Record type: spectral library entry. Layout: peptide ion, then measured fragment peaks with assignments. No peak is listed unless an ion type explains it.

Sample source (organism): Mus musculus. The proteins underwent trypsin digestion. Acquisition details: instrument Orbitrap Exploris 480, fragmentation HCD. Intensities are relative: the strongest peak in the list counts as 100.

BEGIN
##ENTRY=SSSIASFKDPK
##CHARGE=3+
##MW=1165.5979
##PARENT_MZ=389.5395
MZ | Rel. Int. | ion
129.102 | 37 | y1-H2O
130.086 | 6 | y1-NH3
147.076 | 38 | a2
147.113 | 26 | y1
157.061 | 6 | b2-H2O
173.128 | 27 | internal-SI-CO
175.071 | 19 | b2
183.113 | 2 | internal-SI-H2O
185.128 | 1 | internal-IA
201.123 | 10 | internal-SI
226.155 | 18 | y2-H2O
227.139 | 3 | y2-NH3
244.131 | 5 | internal-KD
244.165 | 100 | y2
254.150 | 1 | internal-SIA-H2O
262.102 | 2 | b3
272.161 | 4 | internal-SIA
276.171 | 6 | internal-FK
341.183 | 2 | y3-H2O
357.178 | 2 | b4-H2O
359.193 | 4 | y3
391.196 | 7 | internal-FKD
434.238 | 4 | internal-ASFK
453.224 | 2 | b9-H2O++
478.228 | 17 | internal-SFKD
487.285 | 2 | y4
634.356 | 3 | y5
721.385 | 8 | y6
792.423 | 13 | y7
END
Posterior probability: 99%

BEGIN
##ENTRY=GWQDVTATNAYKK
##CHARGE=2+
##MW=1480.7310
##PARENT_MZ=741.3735
MZ | Rel. Int. | ion
216.114 | 48 | a2
244.112 | 60 | b2
275.209 | 16 | y2
372.167 | 15 | b3
438.270 | 22 | y3
487.195 | 23 | b4
610.820 | 21 | y11-H2O++
611.313 | 27 | y11-NH3++
619.817 | 13 | y11++
623.356 | 10 | y5
724.394 | 26 | y6
795.431 | 35 | y7
896.484 | 100 | y8
995.548 | 35 | y9
1110.573 | 57 | y10
1221.618 | 17 | y11-NH3
1238.623 | 37 | y11
END
Posterior probability: 99%